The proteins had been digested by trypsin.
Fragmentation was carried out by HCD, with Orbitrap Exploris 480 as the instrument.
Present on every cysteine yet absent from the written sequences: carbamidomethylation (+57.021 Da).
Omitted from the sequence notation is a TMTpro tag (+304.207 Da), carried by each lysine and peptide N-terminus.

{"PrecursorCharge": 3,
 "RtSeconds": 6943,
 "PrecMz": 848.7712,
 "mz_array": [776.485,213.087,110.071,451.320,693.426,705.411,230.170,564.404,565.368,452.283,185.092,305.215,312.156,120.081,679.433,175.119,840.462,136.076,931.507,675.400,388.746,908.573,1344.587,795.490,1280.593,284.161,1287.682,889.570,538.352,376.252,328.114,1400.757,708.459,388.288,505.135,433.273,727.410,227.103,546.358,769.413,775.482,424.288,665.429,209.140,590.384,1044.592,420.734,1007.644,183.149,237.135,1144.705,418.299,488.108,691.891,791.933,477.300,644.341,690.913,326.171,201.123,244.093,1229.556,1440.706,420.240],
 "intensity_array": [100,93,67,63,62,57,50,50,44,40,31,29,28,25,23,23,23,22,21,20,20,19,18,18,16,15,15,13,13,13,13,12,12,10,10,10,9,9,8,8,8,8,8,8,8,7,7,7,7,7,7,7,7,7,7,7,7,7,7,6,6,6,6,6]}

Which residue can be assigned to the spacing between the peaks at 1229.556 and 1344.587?
Between the peaks lies a gap of 115.031, matching aspartate (D), for which the residue mass is 115.027.

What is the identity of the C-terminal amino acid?
K (lysine).

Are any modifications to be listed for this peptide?
Yes. Modification list: oxidation on M4.

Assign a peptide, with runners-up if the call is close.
{"FLQM[Oxidation]CNDDPDVLPDLK": 0.99}

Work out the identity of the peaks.
y4 = 776.49, y1 = 451.32, b3 = 693.43, y2 = 564.40, b2 = 565.37, b1 = 452.28, whole tag = 305.22, internal PDV = 312.16, immonium F = 120.08, y3 = 679.43, b4 = 840.46, y4++ = 388.75, b8 = 1344.59, b8-CH4SO = 1280.59, y5 = 889.57, internal DDP = 328.11, internal CNDD = 505.14, a1 = 424.29, a3 = 665.43, internal LPD = 326.17, b7 = 1229.56

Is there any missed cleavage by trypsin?
No missed cleavages.

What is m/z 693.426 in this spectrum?
That peak, m/z 693.426, is b3: the first 3 residues (FLQ), charge 1+.

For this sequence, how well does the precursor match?
Expected m/z 848.7705; deviation +0.8 ppm.